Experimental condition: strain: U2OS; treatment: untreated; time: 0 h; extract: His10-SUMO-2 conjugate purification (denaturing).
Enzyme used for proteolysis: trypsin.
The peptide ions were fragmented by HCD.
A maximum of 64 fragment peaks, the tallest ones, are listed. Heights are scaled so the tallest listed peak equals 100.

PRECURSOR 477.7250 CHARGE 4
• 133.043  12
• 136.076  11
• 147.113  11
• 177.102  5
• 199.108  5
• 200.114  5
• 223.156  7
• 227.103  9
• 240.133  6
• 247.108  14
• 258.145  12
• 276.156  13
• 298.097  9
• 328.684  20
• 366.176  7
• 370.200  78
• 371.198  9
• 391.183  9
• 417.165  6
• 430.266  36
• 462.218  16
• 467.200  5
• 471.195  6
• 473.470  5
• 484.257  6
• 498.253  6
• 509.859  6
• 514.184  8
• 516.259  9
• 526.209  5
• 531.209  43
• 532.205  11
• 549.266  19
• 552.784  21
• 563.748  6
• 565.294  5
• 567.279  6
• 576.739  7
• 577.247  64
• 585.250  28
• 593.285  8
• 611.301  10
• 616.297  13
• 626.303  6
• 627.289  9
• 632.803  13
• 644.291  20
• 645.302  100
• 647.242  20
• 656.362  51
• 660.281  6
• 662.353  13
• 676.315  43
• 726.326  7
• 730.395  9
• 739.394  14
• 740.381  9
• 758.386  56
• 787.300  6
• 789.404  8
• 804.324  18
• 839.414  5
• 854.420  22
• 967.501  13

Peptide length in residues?
Residue count: 14.

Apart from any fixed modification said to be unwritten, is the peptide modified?
Yep: carbamylation on the N-terminus, carbamidomethylation on C2, carbamidomethylation on C6 and carbamidomethylation on C13.

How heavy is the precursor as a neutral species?
With 1.00728 as the proton mass, (m/z − 1.00728) × 4 = 1906.871 Da.

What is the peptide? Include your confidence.
#1 [+43.0058]-RC[+57.0215]GNIC[+57.0215]HIDLRYC[+57.0215]K (prob. 99%)

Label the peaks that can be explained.
133.043: imm C(cam) | 136.076: imm Y | 147.113: y1 | 200.114: b1 | 366.176: int HID | 370.200: y5²⁺ | 417.165: b3 | 471.195: b7²⁺ | 473.470: precursor-NH3⁴⁺ | 484.257: y7²⁺ | 514.184: b4-NH3 | 526.209: int C[+57.0215]HID | 531.209: b4 | 552.784: y8²⁺ | 576.739: b9-NH3²⁺ | 585.250: b9²⁺ | 593.285: int LRYC[+57.0215] | 616.297: a5 | 626.303: y4 | 632.803: y9²⁺ | 644.291: b5 | 739.394: y5 | 787.300: b6-NH3 | 804.324: b6 | 854.420: y6 | 967.501: y7